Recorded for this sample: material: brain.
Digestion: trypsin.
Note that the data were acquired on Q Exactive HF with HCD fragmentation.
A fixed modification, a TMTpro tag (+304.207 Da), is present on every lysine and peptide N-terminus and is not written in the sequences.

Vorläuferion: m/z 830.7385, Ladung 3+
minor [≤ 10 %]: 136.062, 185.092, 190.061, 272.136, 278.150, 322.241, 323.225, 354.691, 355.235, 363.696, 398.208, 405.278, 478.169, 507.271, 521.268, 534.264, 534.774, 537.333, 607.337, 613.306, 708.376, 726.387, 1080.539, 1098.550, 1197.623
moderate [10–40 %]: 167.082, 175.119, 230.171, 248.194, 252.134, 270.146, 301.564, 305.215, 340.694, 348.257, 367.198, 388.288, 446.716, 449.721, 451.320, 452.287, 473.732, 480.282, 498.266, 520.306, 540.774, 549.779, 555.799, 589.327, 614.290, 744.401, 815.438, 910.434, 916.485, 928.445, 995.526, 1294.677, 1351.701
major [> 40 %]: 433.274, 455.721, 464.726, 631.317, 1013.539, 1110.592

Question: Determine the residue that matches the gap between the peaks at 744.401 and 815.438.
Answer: For a gap of 71.037, the match is alanine (A), with residue mass 71.037.

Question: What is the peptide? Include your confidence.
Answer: QSS[Phospho]HSDLGPSPPTALPSSANR (highly likely, 90%); QSSHS[Phospho]DLGPSPPTALPSSANR (less likely, 5%)

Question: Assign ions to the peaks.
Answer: 631.317 is y6+, 1013.539 is y10+, 464.726 is b6-H3PO4++, 1110.592 is y11+, 433.274 is b1+, 555.799 is y11++, 305.215 is whole tag, 815.438 is y8+, 744.401 is y7+, 175.119 is y1+, 1294.677 is y13+, 167.082 is internal-PS-H2O, 549.779 is b8-H3PO4++, 367.198 is internal-PPTA, 1351.701 is y14+, 916.485 is y9+, 480.282 is internal-PPTAL, 995.526 is y10-H2O+, 589.327 is b3-H3PO4+, 614.290 is y6-NH3+, 520.306 is b2+, 498.266 is y10-H2O++, 928.445 is b6-H3PO4+, 270.146 is internal-PTA, 252.134 is internal-PTA-H2O, 507.271 is y10++, 185.092 is internal-PS, 613.306 is y6-H2O+, 726.387 is b4-H3PO4+, 534.264 is y5+, 1197.623 is y12+, 272.136 is y2-NH3+, 521.268 is b7-H3PO4++, 363.696 is b4-H3PO4++, 1098.550 is b8-H3PO4+, 405.278 is a1+

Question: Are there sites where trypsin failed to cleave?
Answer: No, none.